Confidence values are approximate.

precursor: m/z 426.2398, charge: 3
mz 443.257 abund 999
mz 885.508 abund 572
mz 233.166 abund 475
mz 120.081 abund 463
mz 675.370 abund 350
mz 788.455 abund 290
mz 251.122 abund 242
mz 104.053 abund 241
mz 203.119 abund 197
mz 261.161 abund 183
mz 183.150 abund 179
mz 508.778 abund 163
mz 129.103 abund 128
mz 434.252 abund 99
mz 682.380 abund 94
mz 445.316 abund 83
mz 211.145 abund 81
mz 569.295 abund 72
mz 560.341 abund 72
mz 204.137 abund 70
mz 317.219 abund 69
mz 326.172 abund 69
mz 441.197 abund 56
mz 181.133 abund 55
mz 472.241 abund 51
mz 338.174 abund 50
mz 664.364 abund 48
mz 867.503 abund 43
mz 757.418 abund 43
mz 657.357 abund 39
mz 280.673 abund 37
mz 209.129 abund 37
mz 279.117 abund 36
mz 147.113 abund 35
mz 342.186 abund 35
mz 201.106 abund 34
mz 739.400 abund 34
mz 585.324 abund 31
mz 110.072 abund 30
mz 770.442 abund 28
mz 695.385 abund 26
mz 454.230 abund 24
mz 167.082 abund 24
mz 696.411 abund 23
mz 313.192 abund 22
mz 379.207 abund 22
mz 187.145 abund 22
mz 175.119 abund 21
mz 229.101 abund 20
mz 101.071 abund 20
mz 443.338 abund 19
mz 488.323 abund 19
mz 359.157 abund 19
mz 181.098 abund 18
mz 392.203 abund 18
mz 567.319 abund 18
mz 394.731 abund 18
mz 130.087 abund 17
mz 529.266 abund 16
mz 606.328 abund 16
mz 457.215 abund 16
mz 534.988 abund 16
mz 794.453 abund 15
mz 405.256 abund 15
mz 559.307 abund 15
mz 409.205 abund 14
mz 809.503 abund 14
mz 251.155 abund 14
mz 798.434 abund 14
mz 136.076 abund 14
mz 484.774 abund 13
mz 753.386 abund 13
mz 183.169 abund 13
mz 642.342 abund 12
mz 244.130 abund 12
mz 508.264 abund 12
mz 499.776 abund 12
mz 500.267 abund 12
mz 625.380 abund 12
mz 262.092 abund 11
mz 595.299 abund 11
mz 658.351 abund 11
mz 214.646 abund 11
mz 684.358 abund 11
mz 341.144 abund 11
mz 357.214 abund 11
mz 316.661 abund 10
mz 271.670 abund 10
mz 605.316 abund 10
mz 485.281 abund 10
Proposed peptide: LFMPLDDKLGK
Est. probability: 0.99
Lower-ranked matches: none in contention
Modified residues: none; Formula: C59H97N13O16S; Intensity explained: 83%; Bonds covered: 9 of 10; Protein: AAA ATPase (DVU_2024, Q72AH1); Taxon: Nitratidesulfovibrio vulgaris; Precursor neutral mass: 1275.698 Da; Order not fixed by the main ion series: L1-F2
Ions assigned: 147.11 is y1+; 204.14 is y2+; 317.22 is y3+; 445.32 is y4+; 560.34 is y5+; 280.67 is y5++; 675.37 is y6+; 788.46 is y7+; 394.73 is y7++; 885.51 is y8+; 443.26 is y8++; 508.78 is y9++; 261.16 is b2+; 392.20 is b3+; 129.10 is y1-H2O+; 130.09 is y1-NH3+; 214.65 is y4-NH3++; 271.67 is y5-H2O++; 657.36 is y6-H2O+; 770.44 is y7-H2O+; 867.50 is y8-H2O+; 434.25 is y8-H2O++; 499.78 is y9-H2O++; 500.27 is y9-NH3++; 472.24 is b8-NH3++; 233.17 is a2+; 183.15 is int. PL-CO; 201.11 is int. MP-CO; 211.15 is int. PL; 229.10 is int. MP; 244.13 is int. DK; 251.12 is int. FM-CO; 279.12 is int. FM; 326.17 is int. PLD; 342.19 is int. MPL; 357.21 is int. DKL; 359.16 is int. DDK; 441.20 is int. PLDD; 457.22 is int. MPLD; 569.30 is int. PLDDK; 682.38 is int. PLDDKL; 104.05 is immonium M; 120.08 is immonium F

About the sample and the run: Species in the dataset: Nitratidesulfovibrio vulgaris str. Hildenborough and Methanococcus maripaludis S2. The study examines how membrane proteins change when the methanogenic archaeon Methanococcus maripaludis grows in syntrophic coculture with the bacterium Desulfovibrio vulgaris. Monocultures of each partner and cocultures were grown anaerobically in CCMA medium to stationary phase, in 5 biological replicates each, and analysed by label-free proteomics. Sample details: material: whole cells; medium: CCMA medium, anaerobic, 37 °C; time: stationary phase. The protease used was trypsin. Acquired on Orbitrap Exploris 480 with HCD.